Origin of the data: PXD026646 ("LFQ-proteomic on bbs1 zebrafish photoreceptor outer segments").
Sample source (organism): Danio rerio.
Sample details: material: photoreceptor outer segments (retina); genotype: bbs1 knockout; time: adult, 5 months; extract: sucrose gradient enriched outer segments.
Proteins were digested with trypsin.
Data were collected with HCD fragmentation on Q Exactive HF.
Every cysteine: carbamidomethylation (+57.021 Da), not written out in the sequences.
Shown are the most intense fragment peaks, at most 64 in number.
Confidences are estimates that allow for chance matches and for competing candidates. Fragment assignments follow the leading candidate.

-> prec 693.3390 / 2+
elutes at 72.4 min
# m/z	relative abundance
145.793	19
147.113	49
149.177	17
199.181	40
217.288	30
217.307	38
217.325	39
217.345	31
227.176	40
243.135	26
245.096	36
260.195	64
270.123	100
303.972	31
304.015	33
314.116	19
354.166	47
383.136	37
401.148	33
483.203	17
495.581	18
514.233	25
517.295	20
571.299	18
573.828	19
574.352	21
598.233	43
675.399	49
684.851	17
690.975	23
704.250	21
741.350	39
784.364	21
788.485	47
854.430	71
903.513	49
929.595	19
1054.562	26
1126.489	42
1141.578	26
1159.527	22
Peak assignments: y1 (147.113), y2 (260.195), y6 (741.350), y7 (854.430), y9 (1054.562), y10 (1141.578), y10++ (571.299), b2 (245.096), b10 (1126.489), b3-H2O (314.116), b4-H2O (401.148), b5-H2O (514.233)
Best hit: [Acetyl]-AMSSILNHDDIK - 99%
Share of listed intensity explained: 32%; Measured neutral mass: 1384.663 Da; Order not fixed by the main ion series: A1-M2, S4-I5, N7-D10